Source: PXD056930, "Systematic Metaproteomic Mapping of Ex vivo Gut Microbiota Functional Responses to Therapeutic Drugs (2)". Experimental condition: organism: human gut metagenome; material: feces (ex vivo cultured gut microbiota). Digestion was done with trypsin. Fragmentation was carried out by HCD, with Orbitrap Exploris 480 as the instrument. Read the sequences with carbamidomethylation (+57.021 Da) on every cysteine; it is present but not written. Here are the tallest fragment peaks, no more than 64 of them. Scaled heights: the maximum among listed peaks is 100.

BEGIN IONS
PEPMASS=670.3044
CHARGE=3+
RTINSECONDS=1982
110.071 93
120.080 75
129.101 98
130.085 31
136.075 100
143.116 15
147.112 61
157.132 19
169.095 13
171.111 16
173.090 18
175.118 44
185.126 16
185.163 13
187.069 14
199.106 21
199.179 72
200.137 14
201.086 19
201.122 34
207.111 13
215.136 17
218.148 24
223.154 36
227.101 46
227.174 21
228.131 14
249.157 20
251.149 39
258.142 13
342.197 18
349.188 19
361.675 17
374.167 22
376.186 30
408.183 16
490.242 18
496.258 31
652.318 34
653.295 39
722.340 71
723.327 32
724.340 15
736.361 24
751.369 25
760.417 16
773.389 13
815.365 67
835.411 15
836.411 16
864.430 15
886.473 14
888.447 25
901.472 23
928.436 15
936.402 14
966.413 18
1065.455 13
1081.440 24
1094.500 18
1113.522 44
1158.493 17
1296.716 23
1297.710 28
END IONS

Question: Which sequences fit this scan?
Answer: M[Oxidation]GIRPEDIDDEPEFMAK
How sure: very high, 99%

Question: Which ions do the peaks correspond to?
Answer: y1 at 147.112, y2 at 218.148, y3 at 349.188, y4 at 496.258, y6 at 722.340, y6++ at 361.675, y8 at 966.413, y9 at 1081.440, b7 at 815.365, b7++ at 408.183, b10 at 1158.493, y1-H2O at 129.101, y1-NH3 at 130.085, y2-H2O at 200.137, y2-NH3 at 201.122, b7-CH4SO at 751.369, b10-CH4SO at 1094.500, int. PEF at 374.167, imm F at 120.080

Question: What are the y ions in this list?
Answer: y1, y2, y3, y4, y6, y8 and y9.

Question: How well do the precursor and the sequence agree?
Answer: Since the calculated m/z is 670.3045, the error works out to -0.2 ppm.

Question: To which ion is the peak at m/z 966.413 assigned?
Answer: m/z 966.413 is assigned as y8, that is, the last 8 residues (DEPEFMAK), charge 1+.

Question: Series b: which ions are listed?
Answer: b7 and b10.